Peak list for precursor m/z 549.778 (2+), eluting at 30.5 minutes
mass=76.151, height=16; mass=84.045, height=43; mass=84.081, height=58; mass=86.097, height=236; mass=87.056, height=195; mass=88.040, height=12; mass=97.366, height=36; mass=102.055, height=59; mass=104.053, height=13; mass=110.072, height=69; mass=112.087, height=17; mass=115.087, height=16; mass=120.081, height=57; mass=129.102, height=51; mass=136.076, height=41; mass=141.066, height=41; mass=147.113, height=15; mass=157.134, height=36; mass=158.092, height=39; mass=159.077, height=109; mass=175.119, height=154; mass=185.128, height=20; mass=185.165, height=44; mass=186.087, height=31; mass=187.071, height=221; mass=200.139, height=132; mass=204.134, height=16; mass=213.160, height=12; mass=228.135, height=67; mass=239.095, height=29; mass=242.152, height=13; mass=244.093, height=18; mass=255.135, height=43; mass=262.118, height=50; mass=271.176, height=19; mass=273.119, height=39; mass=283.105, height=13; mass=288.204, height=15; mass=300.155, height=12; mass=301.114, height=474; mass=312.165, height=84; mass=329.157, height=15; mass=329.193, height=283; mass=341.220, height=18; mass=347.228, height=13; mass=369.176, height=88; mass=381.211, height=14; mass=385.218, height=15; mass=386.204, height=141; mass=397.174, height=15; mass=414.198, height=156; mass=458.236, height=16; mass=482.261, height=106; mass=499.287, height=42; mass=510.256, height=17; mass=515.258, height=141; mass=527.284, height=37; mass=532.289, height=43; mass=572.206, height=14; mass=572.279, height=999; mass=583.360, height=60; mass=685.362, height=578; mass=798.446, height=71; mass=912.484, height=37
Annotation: 175.12 is y1+ +R; 329.19 is y3+ +PG; 458.24 is y4+ +E; 515.26 is y5+ +G; 572.28 is y6+ +G; 685.36 is y7+ +L; 798.45 is y8+ +L; 912.48 is y9+ +N; 187.07 is b2+ +GE; 301.11 is b3+ +N; 414.20 is b4+ +L; 527.28 is b5+ +L; 158.09 is y1-NH3+; 312.17 is y3-NH3+; 283.11 is b3-H2O+; 397.17 is b4-NH3+; 510.26 is b5-NH3+; 159.08 is a2+; 273.12 is a3+; 386.20 is a4+; 499.29 is a5+; 200.14 is int NL-CO; 228.14 is int NL; 244.09 is int EN; 341.22 is int NLL; 84.05 is E-H2O immonium; 86.10 is L/I immonium; 87.06 is N immonium; 102.06 is E immonium; 112.09 is R-NH3 immonium
Candidate: GENLLGGEPGR
Assignment confidence: 0.99
Could also be: none in contention
Share of listed intensity explained: 80%; Bonds covered: 8 of 10; From protein: Acyl-CoA dehydrogenase (Pden_2840, A1B5Y0); Residues: 392-402; Protein's organism: Paracoccus denitrificans; Neutral mass: 1097.541 Da; Order not fixed by the main ion series: G1-E2, P9-G10

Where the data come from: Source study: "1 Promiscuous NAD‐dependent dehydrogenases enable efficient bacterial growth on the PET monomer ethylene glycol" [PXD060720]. Species: Paracoccus denitrificans SD1. Sample conditions: material: cells. Cleavage enzyme: trypsin. Spectra were recorded on Orbitrap Exploris 480 using HCD fragmentation.